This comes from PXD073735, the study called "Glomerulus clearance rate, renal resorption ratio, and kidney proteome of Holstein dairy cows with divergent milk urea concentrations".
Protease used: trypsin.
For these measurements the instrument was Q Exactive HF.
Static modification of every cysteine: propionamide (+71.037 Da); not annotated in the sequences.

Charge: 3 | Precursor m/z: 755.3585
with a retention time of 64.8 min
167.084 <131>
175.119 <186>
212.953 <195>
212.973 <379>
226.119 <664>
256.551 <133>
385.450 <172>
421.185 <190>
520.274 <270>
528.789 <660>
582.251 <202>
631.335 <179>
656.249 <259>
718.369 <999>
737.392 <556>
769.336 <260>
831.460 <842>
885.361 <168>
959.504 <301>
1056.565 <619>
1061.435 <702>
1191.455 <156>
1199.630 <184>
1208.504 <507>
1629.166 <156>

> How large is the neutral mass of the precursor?
2263.054 Da [(m/z − 1.00728) × 3].

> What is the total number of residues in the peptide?
Residue count: 18.

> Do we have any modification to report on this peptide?
Modifications to report: none.

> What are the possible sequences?
#1 NTCEHIYEFPQLSEDVIR (confidence 99%)

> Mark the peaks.
175.119,y1
226.119,internal PQ
520.274,y9-NH3++
528.789,y9++
631.335,y5
656.249,b5
718.369,y6
769.336,b6
831.460,y7
959.504,y8
1056.565,y9
1061.435,b8
1191.455,b9-NH3
1208.504,b9

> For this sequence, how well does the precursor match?
Calculated m/z 755.3599 implies an error of -1.9 ppm.

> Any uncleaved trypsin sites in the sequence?
No missed sites.

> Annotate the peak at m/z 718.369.
m/z 718.369 represents y6, namely the last 6 residues (SEDVIR), charge 1+.